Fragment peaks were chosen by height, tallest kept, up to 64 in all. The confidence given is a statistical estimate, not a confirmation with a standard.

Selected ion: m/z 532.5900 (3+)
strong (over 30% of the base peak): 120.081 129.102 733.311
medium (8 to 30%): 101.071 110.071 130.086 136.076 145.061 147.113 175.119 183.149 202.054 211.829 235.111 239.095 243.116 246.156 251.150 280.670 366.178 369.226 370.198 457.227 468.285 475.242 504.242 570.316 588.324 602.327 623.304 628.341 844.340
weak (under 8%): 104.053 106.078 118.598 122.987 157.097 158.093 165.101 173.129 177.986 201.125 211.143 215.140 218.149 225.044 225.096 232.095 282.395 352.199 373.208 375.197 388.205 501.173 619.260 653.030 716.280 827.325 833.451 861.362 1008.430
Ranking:
- HLHSLFQNDEEAR | 99%
PTMs: none
Formula: C68H102N22O23
Calculated mass: 1594.7488 Da
Cleavages seen: 11 of 12
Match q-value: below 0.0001
Protein: Phosphoserine phosphatase RsbP (rsbP, O07014)
Position in protein: 264-276
Species: Bacillus subtilis
Order not shown by the fragments: H1-L2
Fragment annotation: imm Q = 101.071 | imm H = 110.071 | imm F = 120.081 | y1-NH3 = 158.093 | int. SL-CO = 173.129 | y1 = 175.119 | int. SL = 201.125 | int. HS = 225.096 | y2 = 246.156 | b2 = 251.150 | b3-H2O = 370.198 | y3 = 375.197 | b3 = 388.205 | b4-H2O = 457.227 | b4 = 475.242 | y4 = 504.242 | b5-H2O = 570.316 | b5 = 588.324 | y5 = 619.260 | y6-NH3 = 716.280 | y6 = 733.311 | y7-NH3 = 844.340 | y7 = 861.362 | y8 = 1008.430

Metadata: Organism(s): Bacillus subtilis subsp. subtilis str. 168. Sample details: strain: 168. The proteins were cleaved with trypsin. Which instrument? Q Exactive.